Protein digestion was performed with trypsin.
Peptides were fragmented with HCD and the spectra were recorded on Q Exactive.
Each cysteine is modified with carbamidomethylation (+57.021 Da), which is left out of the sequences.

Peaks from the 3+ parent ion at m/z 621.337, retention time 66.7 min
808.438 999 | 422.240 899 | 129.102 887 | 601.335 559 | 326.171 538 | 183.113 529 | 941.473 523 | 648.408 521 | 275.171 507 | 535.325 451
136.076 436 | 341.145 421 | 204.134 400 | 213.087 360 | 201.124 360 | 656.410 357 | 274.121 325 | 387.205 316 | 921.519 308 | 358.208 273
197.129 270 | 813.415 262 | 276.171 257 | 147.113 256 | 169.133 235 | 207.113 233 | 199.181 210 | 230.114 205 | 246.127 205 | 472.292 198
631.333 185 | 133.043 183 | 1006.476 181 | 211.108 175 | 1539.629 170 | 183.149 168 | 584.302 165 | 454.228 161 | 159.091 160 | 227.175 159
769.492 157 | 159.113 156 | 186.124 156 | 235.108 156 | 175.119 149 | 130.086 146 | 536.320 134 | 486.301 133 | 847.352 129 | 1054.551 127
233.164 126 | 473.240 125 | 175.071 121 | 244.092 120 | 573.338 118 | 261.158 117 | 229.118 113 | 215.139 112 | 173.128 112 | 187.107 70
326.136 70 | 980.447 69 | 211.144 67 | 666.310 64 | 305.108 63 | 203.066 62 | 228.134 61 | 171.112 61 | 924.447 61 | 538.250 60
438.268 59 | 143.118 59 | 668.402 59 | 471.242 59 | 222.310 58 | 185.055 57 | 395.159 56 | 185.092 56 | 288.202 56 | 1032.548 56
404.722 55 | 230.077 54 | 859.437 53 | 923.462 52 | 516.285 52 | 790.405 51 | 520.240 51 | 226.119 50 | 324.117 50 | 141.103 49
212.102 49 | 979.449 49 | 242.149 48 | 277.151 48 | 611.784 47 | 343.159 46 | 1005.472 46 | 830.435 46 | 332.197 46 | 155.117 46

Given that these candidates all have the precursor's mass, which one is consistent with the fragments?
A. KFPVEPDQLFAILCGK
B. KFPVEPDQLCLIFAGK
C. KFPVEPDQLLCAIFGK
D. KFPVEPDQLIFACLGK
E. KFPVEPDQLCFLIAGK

Option B: KFPVEPDQLCLIFAGK. b and y ions with a match: 13 for A, 17 for B, 14 for C, 14 for D and 15 for E.

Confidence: confident, 99%
Peak identities:
| m/z | ion |
|---|---|
| 147.113 | y1 +K |
| 204.134 | y2 +G |
| 275.171 | y3 +A |
| 422.240 | y4 +F |
| 535.325 | y5 +I |
| 648.408 | y6 +L |
| 808.438 | y7 +C |
| 404.722 | y7^2 |
| 921.519 | y8 +L |
| 631.333 | y11^2 +PDQ |
| 276.171 | b2 +KF |
| 472.292 | b4 +PV |
| 601.335 | b5 +E |
| 813.415 | b7 +PD |
| 941.473 | b8 +Q |
| 471.242 | b8^2 |
| 1054.551 | b9 +L |
| 129.102 | y1-18 |
| 130.086 | y1-17 |
| 186.124 | y2-18 |
| 187.107 | y2-17 |
| 1032.548 | y9-17 |
| 228.134 | b4-17^2 |
| 584.302 | b5-17 |
| 923.462 | b8-18 |
| 924.447 | b8-17 |
| 573.338 | a5 |
| 326.171 | int PVE |
| 332.197 | int IFA |
| 341.145 | int PDQ |
| 387.205 | int LCL |
| 454.228 | int PDQL |
| 473.240 | int FPVE |
| 538.250 | int PVEPD |
| 666.310 | int PVEPDQ |
| 133.043 | immonium C(cam) |